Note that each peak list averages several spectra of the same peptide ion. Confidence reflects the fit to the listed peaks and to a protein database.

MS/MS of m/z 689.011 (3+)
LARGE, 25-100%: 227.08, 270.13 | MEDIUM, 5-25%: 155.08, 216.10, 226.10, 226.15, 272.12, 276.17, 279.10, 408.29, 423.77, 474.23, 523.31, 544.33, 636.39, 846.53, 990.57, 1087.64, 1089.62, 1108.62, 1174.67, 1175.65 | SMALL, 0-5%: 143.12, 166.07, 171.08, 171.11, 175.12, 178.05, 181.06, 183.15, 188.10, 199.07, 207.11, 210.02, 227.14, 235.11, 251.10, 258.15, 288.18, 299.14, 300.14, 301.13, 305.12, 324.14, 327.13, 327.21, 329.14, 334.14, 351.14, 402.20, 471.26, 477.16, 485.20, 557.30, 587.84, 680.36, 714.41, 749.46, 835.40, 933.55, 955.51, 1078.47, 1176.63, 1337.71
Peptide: TNYDAYYSPGSPLLDTRK[Label:2H(4)] (confidence 99%)
PTMs: a SILAC label on K18; Chemical formula: C92H133[2H]4N23O31; Calculated mass: 2064.0102 Da; Share of listed intensity explained: 32%; Bond coverage: 10 of 17; Source protein: Vitamin B12 transporter BtuB (btuB, P06129); Position in protein: 247-264; Organism: Escherichia coli; Order not fixed by the main ion series: T1-N2, Y3-Y6, P12-L13, T16-K18
Interpreted peaks:
1087.64	y10
846.53	y7
216.10	b2
408.29	y3
1174.67	y11
544.33	y10²⁺
636.39	y5
990.57	y9
523.31	y4
423.77	y7²⁺
587.84	y11²⁺
1337.71	y12
477.16	b4-NH3
933.55	y8
485.20	int. AYYS
329.14	int. SPGS
835.40	y15-NH3²⁺
199.07	b2-NH3
188.10	a2

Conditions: Taxonomy: Escherichia coli. Precursor fragmentation: HCD.